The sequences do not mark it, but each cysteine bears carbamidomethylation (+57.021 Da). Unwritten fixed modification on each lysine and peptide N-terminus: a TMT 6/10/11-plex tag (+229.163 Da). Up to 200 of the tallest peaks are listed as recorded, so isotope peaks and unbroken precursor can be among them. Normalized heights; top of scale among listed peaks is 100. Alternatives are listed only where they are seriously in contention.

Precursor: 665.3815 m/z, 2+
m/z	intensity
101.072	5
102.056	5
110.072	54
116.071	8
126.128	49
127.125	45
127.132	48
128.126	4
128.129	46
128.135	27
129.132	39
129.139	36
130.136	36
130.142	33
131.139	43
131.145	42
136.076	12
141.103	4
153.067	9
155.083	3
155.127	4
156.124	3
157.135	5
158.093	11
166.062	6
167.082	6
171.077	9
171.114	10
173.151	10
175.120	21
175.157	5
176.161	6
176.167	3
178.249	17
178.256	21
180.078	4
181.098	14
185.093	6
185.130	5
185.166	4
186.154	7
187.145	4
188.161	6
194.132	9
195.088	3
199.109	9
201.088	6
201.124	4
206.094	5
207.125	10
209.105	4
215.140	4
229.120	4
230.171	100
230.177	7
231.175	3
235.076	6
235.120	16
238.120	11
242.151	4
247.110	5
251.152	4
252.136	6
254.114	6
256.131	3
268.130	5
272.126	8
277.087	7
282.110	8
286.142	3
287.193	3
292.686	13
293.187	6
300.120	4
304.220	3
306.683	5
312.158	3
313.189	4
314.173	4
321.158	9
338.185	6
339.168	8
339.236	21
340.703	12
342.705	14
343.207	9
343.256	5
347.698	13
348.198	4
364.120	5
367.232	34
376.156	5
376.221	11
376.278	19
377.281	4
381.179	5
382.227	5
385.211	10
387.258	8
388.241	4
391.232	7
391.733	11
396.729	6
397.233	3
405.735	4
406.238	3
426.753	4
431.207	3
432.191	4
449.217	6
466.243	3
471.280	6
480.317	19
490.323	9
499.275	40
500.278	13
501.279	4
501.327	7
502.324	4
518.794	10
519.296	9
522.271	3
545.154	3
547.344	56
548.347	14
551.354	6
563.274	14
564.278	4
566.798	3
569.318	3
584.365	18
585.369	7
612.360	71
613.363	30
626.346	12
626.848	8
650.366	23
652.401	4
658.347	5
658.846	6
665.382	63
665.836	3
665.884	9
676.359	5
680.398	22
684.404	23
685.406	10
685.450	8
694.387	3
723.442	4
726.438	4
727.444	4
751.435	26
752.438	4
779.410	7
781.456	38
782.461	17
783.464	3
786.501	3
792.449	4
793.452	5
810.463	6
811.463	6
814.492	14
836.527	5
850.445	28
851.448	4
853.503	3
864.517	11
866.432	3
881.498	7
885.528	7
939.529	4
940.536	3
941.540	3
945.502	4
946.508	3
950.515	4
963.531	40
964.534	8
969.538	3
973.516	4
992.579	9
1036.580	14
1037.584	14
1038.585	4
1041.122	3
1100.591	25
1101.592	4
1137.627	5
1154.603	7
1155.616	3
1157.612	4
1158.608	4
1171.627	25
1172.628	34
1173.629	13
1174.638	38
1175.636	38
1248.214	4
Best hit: HLAEALQYR
Conf.: 99%
Mods: only the fixed ones
Elemental formula: C57[13C]4H97N16[15N]O16
Precursor error: +6.1 ppm
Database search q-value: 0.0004
Organism: Desulfitobacterium hafniense
Peaks accounted for:
101.07,immonium Q
102.06,immonium E
110.07,immonium H
126.13,reporter
127.13,reporter
127.13,reporter
128.13,reporter
128.13,reporter
128.14,reporter
129.13,reporter
129.14,reporter
130.14,reporter
130.14,reporter
131.14,reporter
131.15,reporter
136.08,immonium Y
158.09,y1-NH3
175.12,y1
230.17,intact tag
231.18,intact tag isotope
254.11,internal AEA-H2O
272.13,internal AEA
313.19,internal ALQ
314.17,internal LAE
321.16,y2-NH3
338.19,y2
339.24,a1
340.70,b4 2+
367.23,b1
376.22,b5 2+
385.21,internal LAEA
449.22,y3-NH3
466.24,y3
480.32,b2
551.35,b3
569.32,b8-H2O 2+
650.37,y5
652.40,a4
665.38,precursor 2+
665.88,precursor 2+ isotope
680.40,b4
723.44,a5
751.44,b5
752.44,b5 isotope
779.41,y6
836.53,a6
850.45,y7
851.45,y7 isotope
864.52,b6
963.53,y8
964.53,y8 isotope
992.58,b7
1137.63,b8-H2O

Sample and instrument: The sample comes from Desulfitobacterium hafniense DCB-2. Protease: trypsin. Instrument: Orbitrap Fusion Lumos; fragmentation: HCD.